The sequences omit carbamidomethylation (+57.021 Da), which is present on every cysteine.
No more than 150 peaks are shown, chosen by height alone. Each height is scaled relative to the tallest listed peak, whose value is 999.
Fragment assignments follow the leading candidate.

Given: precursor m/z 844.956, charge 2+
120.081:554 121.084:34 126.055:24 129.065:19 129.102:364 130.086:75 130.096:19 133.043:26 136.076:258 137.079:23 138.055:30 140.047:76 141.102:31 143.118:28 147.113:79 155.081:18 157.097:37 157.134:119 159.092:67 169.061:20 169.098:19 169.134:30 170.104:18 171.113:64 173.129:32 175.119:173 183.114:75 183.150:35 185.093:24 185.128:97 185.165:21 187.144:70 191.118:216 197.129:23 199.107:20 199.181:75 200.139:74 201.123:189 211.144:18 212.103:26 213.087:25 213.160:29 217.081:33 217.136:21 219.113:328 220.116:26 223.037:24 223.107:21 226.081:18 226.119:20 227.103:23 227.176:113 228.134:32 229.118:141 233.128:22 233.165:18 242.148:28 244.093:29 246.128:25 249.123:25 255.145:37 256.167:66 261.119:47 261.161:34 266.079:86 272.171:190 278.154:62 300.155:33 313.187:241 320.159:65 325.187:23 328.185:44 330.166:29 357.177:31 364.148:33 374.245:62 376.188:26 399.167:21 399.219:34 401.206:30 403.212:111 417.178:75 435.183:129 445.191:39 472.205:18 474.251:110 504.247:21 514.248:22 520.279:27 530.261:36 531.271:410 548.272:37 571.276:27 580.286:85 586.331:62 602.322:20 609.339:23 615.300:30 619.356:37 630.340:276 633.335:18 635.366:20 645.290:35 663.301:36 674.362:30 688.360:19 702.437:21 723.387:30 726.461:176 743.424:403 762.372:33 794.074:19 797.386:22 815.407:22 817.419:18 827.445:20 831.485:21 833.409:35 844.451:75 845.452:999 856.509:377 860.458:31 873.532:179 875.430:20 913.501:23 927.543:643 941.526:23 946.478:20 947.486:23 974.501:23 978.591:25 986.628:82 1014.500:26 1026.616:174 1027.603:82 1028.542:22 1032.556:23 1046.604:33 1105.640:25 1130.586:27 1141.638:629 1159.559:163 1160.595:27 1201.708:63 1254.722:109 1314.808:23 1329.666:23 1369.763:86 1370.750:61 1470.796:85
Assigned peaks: {"175.119": "y1+ +R", "272.171": "y2+ +P", "403.212": "y3+ +M", "474.251": "y4+ +A", "531.271": "y5+ +G", "630.340": "y6+ +V", "743.424": "y7+ +L", "856.509": "y8+ +I", "927.543": "y9+ +A", "1026.616": "y10+ +V", "1141.638": "y11+ +D", "1254.722": "y12+ +I", "1369.763": "y13+ +D", "1470.796": "y14+ +T", "219.113": "b2+ +AF", "320.159": "b3+ +T", "435.183": "b4+ +D", "548.272": "b5+ +I", "663.301": "b6+ +D", "762.372": "b7+ +V", "833.409": "b8+ +A", "946.478": "b9+ +I", "255.145": "y2-NH3+", "514.248": "y5-NH3+", "619.356": "y12-NH3++", "417.178": "b4-H2O+", "530.261": "b5-H2O+", "645.290": "b6-H2O+", "191.118": "a2+", "520.279": "a5+", "129.065": "internal GA", "129.102": "internal VG-CO", "143.118": "internal VA-CO", "157.097": "internal VG", "157.134": "internal AI-CO", "171.113": "internal VA", "185.128": "internal AI", "185.165": "internal LV-CO", "199.181": "internal IL-CO", "201.123": "internal DI-CO", "213.160": "internal LV", "217.081": "internal TD", "227.176": "internal IL", "228.134": "internal VGA", "229.118": "internal DI", "249.123": "internal FT", "328.185": "internal IDV", "330.166": "internal TDI", "364.148": "internal FTD", "445.191": "internal TDID", "120.081": "imm F", "121.084": "imm F isotope", "220.116": "b2+ isotope", "947.486": "b9+ isotope"}
Potential peptides:
- AFTDIDVAILVGAMPR (almost certain, 99%)
PTMs: none
Chemical formula: C76H125N19O22S
Monoisotopic mass: 1687.8967 Da
Intensity explained: 58%
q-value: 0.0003
From protein: Malate dehydrogenase, cytoplasmic (NEMVEDRAFT_v1g185681, A7S4V3)
Residues: 77-92
Taxon: Nematostella vectensis
Measured neutral mass: 1687.897 Da
Order taken from the database: A1-F2

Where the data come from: The sample under study is from Nematostella vectensis. Protease: trypsin. The mass spectrometer was Q Exactive. Fragments with a clear isotope pattern were recalculated as singly charged ions.